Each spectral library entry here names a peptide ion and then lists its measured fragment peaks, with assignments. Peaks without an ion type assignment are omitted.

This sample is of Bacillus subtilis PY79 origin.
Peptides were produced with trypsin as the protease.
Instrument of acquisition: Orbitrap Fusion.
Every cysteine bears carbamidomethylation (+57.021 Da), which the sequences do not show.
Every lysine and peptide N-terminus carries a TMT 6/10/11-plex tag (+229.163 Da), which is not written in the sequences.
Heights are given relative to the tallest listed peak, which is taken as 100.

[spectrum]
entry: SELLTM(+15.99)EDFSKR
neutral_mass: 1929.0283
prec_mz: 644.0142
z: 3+
• 120.081;16 "F immonium"
• 175.119;16 "y1"
• 230.171;100 "whole tag"
• 446.246;24 "b2"
• 531.336;8 "a3"
• 559.331;33 "b3"
• 601.405;8 "y3-H2O"
• 622.687;19 "parent-CH4SO+++"
• 672.415;24 "b4"
• 766.480;64 "y4"
• 773.463;8 "b5"
• 881.505;15 "y5"
• 1093.587;9 "y7-CH4SO"
• 1100.572;16 "b8-CH4SO"
• 1194.635;13 "y8-CH4SO"
• 1420.813;12 "y10-CH4SO"
Reliability: high, 99%

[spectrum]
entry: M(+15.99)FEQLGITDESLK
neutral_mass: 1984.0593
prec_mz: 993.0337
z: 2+
• 230.171;100 "whole tag"
• 376.277;41 "y1"
• 377.207;8 "b1"
• 460.277;10 "b2-CH4SO"
• 489.361;12 "y2"
• 576.394;21 "y3"
• 589.320;28 "b3-CH4SO"
• 705.436;26 "y4"
• 717.379;43 "b4-CH4SO"
• 820.464;11 "y5"
• 830.463;19 "b5-CH4SO"
• 887.484;33 "b6-CH4SO"
• 921.510;18 "y6"
• 961.039;27 "parent-CH4SO++"
• 1000.569;12 "b7-CH4SO"
• 1091.617;27 "y8"
• 1204.698;9 "y9"
• 1216.643;11 "b9-CH4SO"
Reliability: high, 99%